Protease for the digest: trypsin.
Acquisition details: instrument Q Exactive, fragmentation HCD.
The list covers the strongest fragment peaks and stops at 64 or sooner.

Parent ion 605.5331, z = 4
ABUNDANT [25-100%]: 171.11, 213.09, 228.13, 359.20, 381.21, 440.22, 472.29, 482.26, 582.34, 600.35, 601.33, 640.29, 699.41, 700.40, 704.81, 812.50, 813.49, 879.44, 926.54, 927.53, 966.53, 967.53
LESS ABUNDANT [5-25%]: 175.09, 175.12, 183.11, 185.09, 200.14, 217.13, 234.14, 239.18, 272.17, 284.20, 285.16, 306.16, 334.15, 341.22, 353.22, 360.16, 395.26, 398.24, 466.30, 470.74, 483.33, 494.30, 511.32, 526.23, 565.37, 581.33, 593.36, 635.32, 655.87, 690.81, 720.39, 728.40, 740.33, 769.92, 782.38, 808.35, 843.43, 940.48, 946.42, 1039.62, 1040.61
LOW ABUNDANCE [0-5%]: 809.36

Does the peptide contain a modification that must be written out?
No modifications to list.

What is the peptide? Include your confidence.
FWAHEHWGLDEAPDFVTFSK - firm

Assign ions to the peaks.
234.14,y2
381.21,y3
482.26,y4
581.33,y5
728.40,y6
843.43,y7
940.48,y8
470.74,y8^2+
334.15,b2
808.35,b6
526.23,b8^2+
640.29,b10^2+
704.81,b11^2+
740.33,b12^2+
306.16,a2
360.16,int. PDF

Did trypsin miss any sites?
Zero.

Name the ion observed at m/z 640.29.
The signal at m/z 640.29 corresponds to b10^2+, namely the first 10 residues (FWAHEHWGLD), charge 2+.